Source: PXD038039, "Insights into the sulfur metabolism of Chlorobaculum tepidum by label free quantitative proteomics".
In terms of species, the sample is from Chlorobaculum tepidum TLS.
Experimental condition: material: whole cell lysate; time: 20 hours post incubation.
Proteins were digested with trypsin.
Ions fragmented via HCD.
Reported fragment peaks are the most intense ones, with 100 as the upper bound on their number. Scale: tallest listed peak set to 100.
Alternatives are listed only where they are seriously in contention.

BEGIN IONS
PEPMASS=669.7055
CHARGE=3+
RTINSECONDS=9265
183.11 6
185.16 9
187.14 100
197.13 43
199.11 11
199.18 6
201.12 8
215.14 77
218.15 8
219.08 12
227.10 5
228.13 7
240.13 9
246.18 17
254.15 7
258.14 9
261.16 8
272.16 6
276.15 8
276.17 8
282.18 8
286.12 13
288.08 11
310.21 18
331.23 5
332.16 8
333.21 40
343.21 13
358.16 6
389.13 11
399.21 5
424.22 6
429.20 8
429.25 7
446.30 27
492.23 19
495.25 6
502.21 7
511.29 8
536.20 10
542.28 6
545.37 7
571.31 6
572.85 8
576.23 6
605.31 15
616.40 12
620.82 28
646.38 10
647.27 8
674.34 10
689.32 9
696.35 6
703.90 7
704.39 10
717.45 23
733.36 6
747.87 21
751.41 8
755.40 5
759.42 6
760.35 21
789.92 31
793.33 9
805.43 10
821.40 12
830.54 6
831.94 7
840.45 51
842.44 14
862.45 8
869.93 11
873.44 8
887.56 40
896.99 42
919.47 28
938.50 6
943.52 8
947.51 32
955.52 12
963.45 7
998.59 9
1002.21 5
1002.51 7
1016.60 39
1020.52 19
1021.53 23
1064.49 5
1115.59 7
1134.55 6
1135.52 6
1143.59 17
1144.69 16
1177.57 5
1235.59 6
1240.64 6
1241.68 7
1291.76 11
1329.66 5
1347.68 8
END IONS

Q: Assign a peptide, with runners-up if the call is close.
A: ITLTGDDFKEGLTAVISVK
Estimated probability: 99%
Also possible: none

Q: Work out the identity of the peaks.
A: 187.14 -> a2; 215.14 -> b2; 840.45 -> y16++; 197.13 -> b2-H2O; 896.99 -> y17++; 887.56 -> y9; 333.21 -> y3; 1016.60 -> y10; 947.51 -> y18++; 789.92 -> y15++; 446.30 -> y4; 717.45 -> y7; 310.21 -> b3-H2O; 246.18 -> y2; 1144.69 -> y11; 616.40 -> y6; 1291.76 -> y12; 389.13 -> internal TGDD; 288.08 -> internal GDD; 646.38 -> y12++; 998.59 -> y10-H2O; 258.14 -> internal KE; 240.13 -> internal KE-H2O; 276.17 -> internal FK; 572.85 -> y11++; 201.12 -> internal IS; 703.90 -> y13++; 545.37 -> y5; 254.15 -> internal LTG-H2O; 831.94 -> y16-NH3++; 272.16 -> internal LTG; 938.50 -> y18-H2O++; 696.35 -> b13++; 183.11 -> internal IS-H2O; 830.54 -> y8; 1177.57 -> b11
Probable co-eluting peptide: AM(ox)LEDIAILTGGTVISEEK, 3+, precursor 669.35. Ions: 219.08 -> b2; 276.15 -> y2; 332.16 -> b3; 492.23 -> y4; 576.23 -> b5; 605.31 -> y5; 689.32 -> b6; 760.35 -> b7; 805.43 -> y7; 862.45 -> y8; 873.44 -> b8; 919.47 -> y9; 1020.52 -> y10